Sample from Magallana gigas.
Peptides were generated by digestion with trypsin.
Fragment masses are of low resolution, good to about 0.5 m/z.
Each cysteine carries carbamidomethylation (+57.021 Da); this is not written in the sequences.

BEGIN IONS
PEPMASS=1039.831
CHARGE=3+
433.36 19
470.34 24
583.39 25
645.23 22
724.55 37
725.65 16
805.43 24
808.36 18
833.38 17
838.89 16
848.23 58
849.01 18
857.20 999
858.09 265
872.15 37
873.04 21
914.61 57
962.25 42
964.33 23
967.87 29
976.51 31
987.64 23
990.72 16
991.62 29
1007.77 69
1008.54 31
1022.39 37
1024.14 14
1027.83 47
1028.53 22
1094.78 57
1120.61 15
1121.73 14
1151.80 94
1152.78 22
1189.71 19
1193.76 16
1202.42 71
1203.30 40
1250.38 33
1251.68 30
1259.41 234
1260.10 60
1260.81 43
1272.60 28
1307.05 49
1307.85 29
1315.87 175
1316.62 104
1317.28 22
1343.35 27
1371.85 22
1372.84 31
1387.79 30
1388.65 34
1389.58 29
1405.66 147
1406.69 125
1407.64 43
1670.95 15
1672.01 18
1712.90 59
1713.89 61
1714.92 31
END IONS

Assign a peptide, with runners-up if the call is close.
- SEGTILNTNSSSVDPPAAQKEGTTSPDSAQK	confident, 99%

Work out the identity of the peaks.
470.34 b5-H2O, 583.39 b6-H2O, 645.23 y6, 833.38 y8, 857.20 y17^2, 914.61 y18^2, 991.62 y10, 1007.77 y20^2, 1094.78 y22^2, 1151.80 y23^2, 1259.41 y25^2, 1272.60 b13-H2O, 1315.87 y26^2, 1343.35 b27^2, 1388.65 b14-NH3, 1389.58 b14-NH3 M+1, 1405.66 b14, 1406.69 b14 M+1, 1712.90 y17, 1713.89 y17 M+1

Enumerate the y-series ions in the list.
y6, y8, y10, y17, y18, y20, y22, y23, y25 and y26.